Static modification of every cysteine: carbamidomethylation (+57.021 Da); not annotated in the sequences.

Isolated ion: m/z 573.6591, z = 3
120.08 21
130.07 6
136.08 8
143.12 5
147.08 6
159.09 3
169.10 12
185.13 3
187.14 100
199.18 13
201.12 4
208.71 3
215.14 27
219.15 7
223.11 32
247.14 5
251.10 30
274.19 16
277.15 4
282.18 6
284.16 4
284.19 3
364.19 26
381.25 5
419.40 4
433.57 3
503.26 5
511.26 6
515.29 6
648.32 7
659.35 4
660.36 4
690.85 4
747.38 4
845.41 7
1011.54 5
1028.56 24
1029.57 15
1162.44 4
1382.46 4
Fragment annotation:
y1+ +Q	147.08
y4+ +INH	511.26
y5+ +H	648.32
y6+ +V	747.38
y9+ +PAI	1028.56
b2+ +TL	215.14
y9-NH3+	1011.54
b3-H2O+	284.16
a2+	187.14
int PA	169.10
int AI	185.13
int LS	201.12
int SY-CO	223.11
int SY	251.10
int YL	277.15
int LPA	282.18
int AIV	284.19
int LSY	364.19
int PAIV	381.25
imm. Y	136.08
Rank 1: TLSYLLPAIVHINHQ
Confidence in the match: 90%
PTMs: none
Chemical formula: C80H127N21O21
Calculated monoisotopic mass: 1717.9515 Da
Precursor error: +2.3 ppm
Bond coverage: 6 of 14
Protein match: Probable ATP-dependent RNA helicase DDX5 (DDX5, P17844)
Residues: 145-159
Organism: Homo sapiens
Precursor neutral mass: 1717.955 Da

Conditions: Species: Homo sapiens. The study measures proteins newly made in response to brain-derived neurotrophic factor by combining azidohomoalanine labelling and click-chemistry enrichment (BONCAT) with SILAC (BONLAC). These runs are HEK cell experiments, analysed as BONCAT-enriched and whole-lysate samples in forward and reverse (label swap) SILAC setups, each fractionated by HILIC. Sample details: material: cultured cells; fraction: HILIC fraction 7. Frag. method: HCD.